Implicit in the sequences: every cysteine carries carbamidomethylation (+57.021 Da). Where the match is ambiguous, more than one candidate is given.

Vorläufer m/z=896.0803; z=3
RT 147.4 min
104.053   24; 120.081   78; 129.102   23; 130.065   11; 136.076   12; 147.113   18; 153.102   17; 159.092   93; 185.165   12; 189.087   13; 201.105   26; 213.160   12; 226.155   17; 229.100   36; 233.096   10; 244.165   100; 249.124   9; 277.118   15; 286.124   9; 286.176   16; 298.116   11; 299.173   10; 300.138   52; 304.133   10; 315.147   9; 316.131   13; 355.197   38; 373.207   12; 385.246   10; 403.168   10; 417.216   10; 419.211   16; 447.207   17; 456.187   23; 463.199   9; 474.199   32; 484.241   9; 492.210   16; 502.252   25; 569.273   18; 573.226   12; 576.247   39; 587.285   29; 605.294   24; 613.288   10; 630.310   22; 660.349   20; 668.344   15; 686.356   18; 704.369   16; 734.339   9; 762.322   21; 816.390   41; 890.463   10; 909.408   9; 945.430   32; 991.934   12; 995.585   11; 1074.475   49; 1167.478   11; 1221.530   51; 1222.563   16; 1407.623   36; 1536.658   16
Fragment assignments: y(1) +K 147.113; y(2) +P 244.165; y(3) +E 373.207; y(4) +E 502.252; y(5) +Q 630.310; y(6) +W 816.390; y(7) +E 945.430; y(8) +E 1074.475; y(9) +F 1221.530; y(10) +W 1407.623; y(11) +E 1536.658; y(15)(2+) 991.934; b(2) +ST 189.087; b(5) +MTA 492.210; b(6) +L 605.294; b(7) +V 704.369; y(1)-H2O 129.102; y(2)-H2O 226.155; y(3)-H2O 355.197; y(4)-H2O 484.241; y(5)-NH3 613.288; b(4)-H2O 403.168; b(5)-H2O 474.199; b(6)-H2O 587.285; b(7)-H2O 686.356; internal-LV-CO 185.165; internal-PM-CO 201.105; internal-LV 213.160; internal-PM 229.100; internal-TM 233.096; internal-FE-CO 249.124; internal-FE 277.118; internal-MTA-H2O 286.124; internal-TAL 286.176; internal-EW-H2O 298.116; internal-PMA 300.138; internal-MTA 304.133; internal-WQ 315.147; internal-EW 316.131; internal-TALV 385.246; internal-MTAL 417.216; internal-PMAF 447.207; internal-FEW 463.199; internal-EEWQ 573.226; internal-PMAFE 576.247; Imm-M 104.053; Imm-F 120.081; Imm-W 159.092
Leading candidate: STMTALVPMAFEWFEEWQEEPK - very strong, 99%
Modified residues: none
Elemental formula: C124H176N26O37S2
Monoisotopic mass: 2685.2131 Da
Error: +2.2 ppm
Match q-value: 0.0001
Taxon: Mus musculus
Precursor neutral mass: 2685.219 Da

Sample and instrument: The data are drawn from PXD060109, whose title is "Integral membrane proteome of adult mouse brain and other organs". Species sampled: Mus musculus. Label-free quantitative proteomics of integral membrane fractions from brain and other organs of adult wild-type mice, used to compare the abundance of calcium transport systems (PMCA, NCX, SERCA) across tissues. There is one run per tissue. Sample conditions: genotype: wild type; material: kidney; extract: integral membrane fraction (carbonate-extracted); time: adult. Digestion of the proteins employed trypsin.